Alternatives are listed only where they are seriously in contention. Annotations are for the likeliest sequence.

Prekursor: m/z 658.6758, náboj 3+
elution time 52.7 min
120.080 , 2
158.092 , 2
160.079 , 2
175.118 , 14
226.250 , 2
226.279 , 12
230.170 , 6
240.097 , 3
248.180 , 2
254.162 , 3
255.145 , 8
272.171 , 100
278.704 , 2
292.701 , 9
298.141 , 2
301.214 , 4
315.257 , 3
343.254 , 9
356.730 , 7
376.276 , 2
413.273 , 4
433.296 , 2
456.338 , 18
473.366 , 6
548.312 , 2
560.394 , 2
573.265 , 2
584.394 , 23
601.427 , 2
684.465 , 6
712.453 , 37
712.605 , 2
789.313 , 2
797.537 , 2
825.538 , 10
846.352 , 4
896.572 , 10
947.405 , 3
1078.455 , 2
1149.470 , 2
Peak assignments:
y(1)	175.118
y(2)	272.171
y(5)	573.265
y(8)	846.352
y(9)	947.405
y(10)	1078.455
y(11)	1149.470
b(1)	343.254
b(2)	456.338
b(3)	584.394
b(4)	712.453
b(5)	825.538
b(6)	896.572
y(1)-NH3	158.092
y(2)-H2O	254.162
y(2)-NH3	255.145
a(1)	315.257
a(5)	797.537
whole tag	230.170
Ranking:
1. [+229.1629]-LLQQLAMTGSEEGDPR | confident
Formula: C80[13C]4H141N22[15N]O29S
Monoisotopic mass: 1973.0091 Da
Intensity explained: 77%
Bonds covered: 11 of 15
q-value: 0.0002
From protein: GTPase-activating protein and VPS9 domain-containing protein 1 (GAPVD1, Q14C86)
Location: 347-362
Organism: Homo sapiens
Measured neutral mass: 1973.006 Da
Order taken from the database: G9-E11, E12-D14

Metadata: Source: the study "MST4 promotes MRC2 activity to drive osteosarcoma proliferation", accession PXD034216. The origin of the sample is Homo sapiens. Sample details: strain: SaOS-2; material: osteosarcoma cells; tmt mix: MST4 overexpression and empty vector control, three replicates each. Digestion protease: trypsin. Fragmentation was carried out by HCD, with Orbitrap Fusion as the instrument.